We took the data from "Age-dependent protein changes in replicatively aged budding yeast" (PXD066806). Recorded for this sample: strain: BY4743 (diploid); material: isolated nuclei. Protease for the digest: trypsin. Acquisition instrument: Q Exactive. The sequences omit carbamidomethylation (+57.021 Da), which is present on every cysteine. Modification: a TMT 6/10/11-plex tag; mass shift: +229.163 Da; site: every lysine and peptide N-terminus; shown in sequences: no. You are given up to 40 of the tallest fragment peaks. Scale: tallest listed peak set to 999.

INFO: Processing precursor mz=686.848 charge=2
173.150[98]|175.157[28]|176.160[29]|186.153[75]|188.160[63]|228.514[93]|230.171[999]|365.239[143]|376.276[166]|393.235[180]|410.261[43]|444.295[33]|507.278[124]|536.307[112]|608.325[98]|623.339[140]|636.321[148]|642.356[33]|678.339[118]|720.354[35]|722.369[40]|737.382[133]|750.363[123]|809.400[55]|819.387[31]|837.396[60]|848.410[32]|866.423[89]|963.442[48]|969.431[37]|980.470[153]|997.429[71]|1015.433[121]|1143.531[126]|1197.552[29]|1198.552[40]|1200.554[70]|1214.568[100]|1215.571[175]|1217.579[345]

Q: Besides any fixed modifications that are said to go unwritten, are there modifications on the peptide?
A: Modifications to report: none.

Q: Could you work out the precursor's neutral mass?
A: The neutral mass is 1371.681 Da, from (m/z − 1.00728) × 2.

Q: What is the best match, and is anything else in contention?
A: YNENSCK (prob. 0.99)

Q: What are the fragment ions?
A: 230.171 [tag ion] | 365.239 [a1] | 376.276 [y1] | 393.235 [b1] | 507.278 [b2] | 536.307 [y2] | 608.325 [a3] | 623.339 [y3] | 636.321 [b3] | 678.339 [parent-NH3^2] | 720.354 [y4-NH3] | 722.369 [a4] | 737.382 [y4] | 750.363 [b4] | 809.400 [a5] | 819.387 [b5-H2O] | 837.396 [b5] | 848.410 [y5-H2O] | 866.423 [y5] | 963.442 [y6-NH3] | 969.431 [a6] | 980.470 [y6] | 997.429 [b6]

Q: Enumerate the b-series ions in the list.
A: b1, b2, b3, b4, b5 and b6.